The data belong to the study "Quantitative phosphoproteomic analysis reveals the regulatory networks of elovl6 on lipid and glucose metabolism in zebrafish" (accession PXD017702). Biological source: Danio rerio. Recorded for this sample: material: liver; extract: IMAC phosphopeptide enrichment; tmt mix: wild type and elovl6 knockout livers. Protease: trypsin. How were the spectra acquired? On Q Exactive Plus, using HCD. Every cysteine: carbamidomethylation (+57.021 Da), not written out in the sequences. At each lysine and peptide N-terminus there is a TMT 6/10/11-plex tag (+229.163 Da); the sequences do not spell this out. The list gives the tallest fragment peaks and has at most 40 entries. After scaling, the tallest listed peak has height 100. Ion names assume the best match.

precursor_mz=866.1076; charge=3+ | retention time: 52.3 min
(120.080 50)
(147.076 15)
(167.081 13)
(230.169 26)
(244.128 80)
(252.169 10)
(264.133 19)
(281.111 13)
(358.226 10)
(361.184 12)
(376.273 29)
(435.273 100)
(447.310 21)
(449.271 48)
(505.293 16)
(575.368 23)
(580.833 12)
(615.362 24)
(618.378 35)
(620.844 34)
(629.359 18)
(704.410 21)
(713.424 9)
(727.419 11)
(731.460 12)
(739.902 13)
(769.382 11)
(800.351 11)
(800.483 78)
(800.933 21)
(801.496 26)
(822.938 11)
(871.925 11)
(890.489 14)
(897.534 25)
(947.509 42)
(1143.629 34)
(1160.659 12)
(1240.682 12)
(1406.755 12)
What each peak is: y1+ at 376.273 | y2+ at 447.310 | y3+ at 575.368 | y4+ at 704.410 | y5+ at 890.489 | y6+ at 947.509 | y8+ at 1143.629 | y9+ at 1240.682 | y9++ at 620.844 | b1+ at 358.226 | b2+ at 505.293 | b3+ at 618.378 | b4+ at 731.460 | y11-H3PO4+ at 1406.755 | y13-H3PO4++ at 800.933 | b5-H3PO4+ at 800.483 | b6-H3PO4+ at 897.534 | imm. F at 120.080 | intact tag at 230.169
Proposed sequence: QFLLS(ph)PPPS(ph)PPVGWEQAK
Estimated confidence: 99%
PTMs: phosphorylation on S5 and phosphorylation on S9; Chemical formula: C110[13C]8H182N24[15N]2O35P2; Calculated mass: 2595.2945 Da; Intensity explained: 52%; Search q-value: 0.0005; Source protein: Calcipressin-1 (rcan1a, Q6DC33); Residues: 116-133; Organism: Danio rerio; Precursor neutral mass: 2595.301 Da